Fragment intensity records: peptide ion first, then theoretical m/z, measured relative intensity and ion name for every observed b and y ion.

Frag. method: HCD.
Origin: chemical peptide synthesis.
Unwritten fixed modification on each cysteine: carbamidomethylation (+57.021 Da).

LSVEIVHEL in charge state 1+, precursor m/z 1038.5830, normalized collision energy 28
[925.499, 70] y_8,
[907.488, 720] b_8,
[778.446, 610] b_7,
[641.387, 120] b_6,
[610.356, 130] y_5,
[542.318, 180] b_5,
[497.272, 330] y_4,
[429.234, 260] b_4,
[398.203, 1000] y_3

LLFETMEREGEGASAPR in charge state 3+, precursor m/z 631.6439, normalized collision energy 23
[890.420, 80] y_16++,
[873.406, 10] y_9,
[833.878, 1000] y_15++,
[760.344, 240] y_14++,
[744.363, 20] y_8,
[732.345, 10] b_13++,
[696.827, 60] b_12++,
[695.823, 270] y_13++,
[687.342, 10] y_7,
[668.316, 30] b_11++,
[645.299, 100] y_12++,
[604.334, 10] b_5,
[579.779, 60] y_11++,
[575.284, 10] b_9++,
[558.299, 60] y_6,
[515.257, 40] y_10++,
[503.286, 30] b_4,
[501.278, 10] y_5,
[430.241, 40] y_4,
[374.244, 40] b_3,
[227.175, 210] b_2

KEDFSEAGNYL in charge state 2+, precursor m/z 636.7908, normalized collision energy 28
[1141.480, 200] b_10,
[978.416, 1000] b_9,
[864.373, 220] b_8,
[807.352, 310] b_7,
[753.341, 10] y_7,
[736.315, 320] b_6,
[607.272, 80] b_5,
[571.243, 400] b_10++,
[537.267, 40] y_5,
[520.240, 250] b_4,
[489.712, 80] b_9++,
[466.230, 20] y_4,
[432.690, 50] b_8++,
[409.208, 20] y_3,
[404.180, 50] b_7++,
[373.172, 70] b_3,
[368.661, 10] b_6++,
[295.165, 540] y_2,
[258.145, 40] b_2,
[132.102, 260] y_1

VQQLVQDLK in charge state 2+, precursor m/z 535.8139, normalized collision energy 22
[924.515, 10] b_8,
[843.493, 1000] y_7,
[811.431, 40] b_7,
[715.435, 270] y_6,
[696.404, 10] b_6,
[602.351, 190] y_5,
[568.345, 60] b_5,
[503.282, 140] y_4,
[486.280, 230] y_8++,
[469.277, 90] b_4,
[422.250, 60] y_7++,
[375.224, 60] y_3,
[356.193, 140] b_3,
[260.197, 70] y_2,
[228.134, 700] b_2,
[147.113, 40] y_1

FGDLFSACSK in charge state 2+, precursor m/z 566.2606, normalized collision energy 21
[984.445, 200] y_9,
[927.424, 270] y_8,
[812.397, 210] y_7,
[699.313, 1000] y_6,
[667.309, 20] b_6,
[580.277, 210] b_5,
[552.245, 670] y_5,
[465.213, 150] y_4,
[464.216, 20] y_8++,
[433.208, 320] b_4,
[394.175, 70] y_3,
[320.124, 470] b_3,
[234.145, 50] y_2,
[205.097, 190] b_2,
[147.113, 50] y_1

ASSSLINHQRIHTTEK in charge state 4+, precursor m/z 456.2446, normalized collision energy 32
[1149.612, 30] y_9,
[1012.553, 80] y_8,
[884.495, 50] y_7,
[832.447, 70] y_14++,
[788.931, 500] y_13++,
[745.415, 530] y_12++,
[728.394, 60] y_6,
[688.873, 1000] y_11++,
[672.860, 70] b_12++,
[632.331, 890] y_10++,
[615.310, 140] y_5,
[584.311, 120] y_15+++,
[575.310, 310] y_9++,
[555.301, 300] y_14+++,
[526.290, 290] y_13+++,
[506.780, 200] y_8++,
[497.279, 270] y_12+++,
[478.251, 170] y_4,
[459.585, 120] y_11+++,
[442.751, 50] y_7++,
[421.890, 50] y_10+++,
[383.876, 10] y_9+++,
[377.203, 110] y_3,
[276.155, 80] y_2,
[159.076, 310] b_2,
[147.113, 230] y_1

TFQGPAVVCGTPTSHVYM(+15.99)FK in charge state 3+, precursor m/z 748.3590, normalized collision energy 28
[1542.708, 86] y_13,
[1443.640, 155] y_12,
[1283.609, 138] y_11,
[1125.540, 448] y_9,
[1028.487, 34] y_8,
[997.977, 241] y_18++,
[933.948, 1000] y_17++,
[927.439, 69] y_7,
[905.437, 604] y_16++,
[856.910, 121] y_15++,
[840.407, 69] y_6,
[821.392, 259] y_14++,
[771.858, 689] y_13++,
[722.323, 345] y_12++,
[703.348, 86] y_5,
[642.308, 103] y_11++,
[604.280, 259] y_4,
[602.293, 17] b_6,
[563.273, 138] y_9++,
[464.223, 17] y_7++,
[441.217, 69] y_3,
[434.203, 172] b_4,
[420.707, 17] y_6++,
[377.182, 172] b_3,
[294.181, 86] y_2,
[249.123, 483] b_2,
[147.113, 69] y_1

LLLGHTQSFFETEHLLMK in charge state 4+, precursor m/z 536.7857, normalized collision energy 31
[1381.682, 137] y_11,
[1147.582, 333] y_9,
[1000.513, 471] y_8,
[902.938, 235] y_15++,
[874.427, 98] y_14++,
[871.471, 588] y_7,
[820.907, 274] b_14++,
[805.898, 255] y_13++,
[770.423, 274] y_6,
[755.374, 274] y_12++,
[691.345, 137] y_11++,
[677.684, 216] y_17+++,
[641.380, 490] y_5,
[639.989, 882] y_16+++,
[602.294, 451] y_15+++,
[583.287, 314] y_14+++,
[574.294, 157] y_9++,
[572.811, 98] b_10++,
[504.321, 314] y_4,
[500.760, 98] y_8++,
[436.239, 216] y_7++,
[391.237, 471] y_3,
[321.194, 314] y_5++,
[278.153, 510] y_2,
[227.175, 1000] b_2,
[147.113, 941] y_1

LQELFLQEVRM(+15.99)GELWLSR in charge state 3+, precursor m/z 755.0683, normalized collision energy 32
[1075.557, 76] y_17++,
[1011.527, 1000] y_16++,
[1007.498, 30] y_8,
[947.006, 439] y_15++,
[944.985, 15] b_15++,
[890.464, 561] y_14++,
[872.488, 15] b_7,
[860.462, 45] y_7,
[816.930, 409] y_13++,
[760.388, 273] y_12++,
[696.359, 91] y_11++,
[674.398, 106] y_5,
[631.837, 136] y_10++,
[631.345, 30] b_5,
[582.303, 45] y_9++,
[561.314, 76] y_4,
[484.277, 45] b_4,
[375.235, 45] y_3,
[371.193, 394] b_3,
[262.151, 30] y_2,
[242.150, 758] b_2,
[175.119, 91] y_1

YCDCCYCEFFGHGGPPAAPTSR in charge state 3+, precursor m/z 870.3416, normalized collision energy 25
[1251.623, 30] y_13,
[1223.477, 70] y_21++,
[1211.326, 30] b_8,
[1143.462, 1000] y_20++,
[1104.554, 60] y_12,
[1085.948, 300] y_19++,
[1082.283, 10] b_7,
[1047.533, 20] y_11,
[1039.868, 20] b_17++,
[1005.933, 310] y_18++,
[925.918, 300] y_17++,
[922.253, 30] b_6,
[910.474, 200] y_10,
[907.297, 40] b_14++,
[878.786, 30] b_13++,
[853.453, 90] y_9,
[850.275, 40] b_12++,
[844.386, 290] y_16++,
[796.431, 140] y_8,
[764.371, 130] y_15++,
[759.190, 50] b_5,
[699.849, 160] y_14++,
[699.378, 60] y_7,
[626.315, 130] y_13++,
[602.326, 20] y_6,
[599.159, 80] b_4,
[552.781, 130] y_12++,
[531.289, 50] y_5,
[524.270, 80] y_11++,
[460.251, 110] y_4,
[439.128, 150] b_3,
[398.719, 120] y_8++,
[324.101, 430] b_2,
[182.103, 30] y_3++,
[175.119, 40] y_1

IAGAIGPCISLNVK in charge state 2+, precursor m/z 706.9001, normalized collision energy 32
[1299.709, 60] y_13,
[1228.672, 140] y_12,
[1171.650, 30] y_11,
[1100.613, 250] y_10,
[987.529, 1000] y_9,
[930.508, 430] y_8,
[833.455, 70] y_7,
[673.424, 120] y_6,
[560.340, 160] y_5,
[550.810, 60] y_10++,
[494.268, 90] y_9++,
[483.293, 10] b_6,
[473.308, 80] y_4,
[465.758, 170] y_8++,
[426.271, 30] b_5,
[360.224, 110] y_3,
[313.187, 560] b_4,
[246.181, 40] y_2,
[242.150, 450] b_3,
[185.128, 190] b_2,
[147.113, 90] y_1

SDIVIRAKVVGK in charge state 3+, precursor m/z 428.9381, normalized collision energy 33
[969.657, 50] y_9,
[883.536, 20] b_8,
[870.588, 90] y_8,
[757.504, 30] y_7,
[601.403, 40] y_6,
[599.388, 320] y_11++,
[541.874, 730] y_10++,
[530.366, 20] y_5,
[491.806, 10] b_9++,
[485.332, 1000] y_9++,
[435.798, 430] y_8++,
[415.219, 10] b_4,
[402.271, 80] y_4,
[379.256, 50] y_7++,
[316.150, 90] b_3,
[303.203, 290] y_3,
[204.134, 670] y_2,
[203.066, 340] b_2,
[147.113, 200] y_1